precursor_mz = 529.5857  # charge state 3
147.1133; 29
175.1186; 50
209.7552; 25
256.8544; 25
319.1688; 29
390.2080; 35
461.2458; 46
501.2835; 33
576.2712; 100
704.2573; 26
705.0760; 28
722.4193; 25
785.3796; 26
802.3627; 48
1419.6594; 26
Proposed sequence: KGQPSSAEPEDAAGSR, 90%
Modified residues: none | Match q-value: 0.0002 | Protein: Tumor necrosis factor alpha-induced protein 2 (TNFAIP2, Q03169) | Location: 54-69 | Observed mass: 1585.735 Da | Residues whose order the peaks leave open: K1-E8, P9-E10, G14-S15
Assignments: 175.1186 y1 +R, 319.1688 y3 +GS, 390.2080 y4 +A, 461.2458 y5 +A, 576.2712 y6 +D, 802.3627 y8 +PE, 785.3796 b8

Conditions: The origin of the sample is Homo sapiens. Sample conditions: material: primary meningeal cells; extract: tryptic digest, total proteome. The digesting enzyme was trypsin. Spectrometer: Q Exactive HF.